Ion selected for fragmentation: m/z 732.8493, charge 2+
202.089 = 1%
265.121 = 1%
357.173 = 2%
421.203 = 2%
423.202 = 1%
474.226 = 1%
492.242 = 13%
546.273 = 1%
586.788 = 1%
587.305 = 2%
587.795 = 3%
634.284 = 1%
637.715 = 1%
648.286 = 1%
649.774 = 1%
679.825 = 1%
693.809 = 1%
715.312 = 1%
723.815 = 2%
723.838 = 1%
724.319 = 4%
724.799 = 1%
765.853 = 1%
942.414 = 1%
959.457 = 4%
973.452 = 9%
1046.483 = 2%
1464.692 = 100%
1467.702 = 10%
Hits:
  YEKAPVETDEQR, probability 0.90
Modifications: none | Calculated mass: 1463.6892 Da | Mass error: -3.5 ppm | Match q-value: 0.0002
Interpreted peaks: [(265.121, "a2"), (421.203, "b3"), (474.226, "b4-H2O"), (492.242, "b4"), (586.788, "y10(2+)"), (648.286, "y5"), (723.838, "precursor-H2O(2+)"), (724.319, "precursor-NH3(2+)"), (973.452, "y8")]

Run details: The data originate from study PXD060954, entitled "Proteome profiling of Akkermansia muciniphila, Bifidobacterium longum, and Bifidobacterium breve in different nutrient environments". The sample was prepared from Akkermansia muciniphila ATCC BAA-835. Conditions of this sample: strain: ATCC BAA-835; treatment: monoculture; medium: BHI base medium; material: cell pellet; time: 24 h. Digestion of the proteins employed trypsin. Instrument = timsTOF Pro.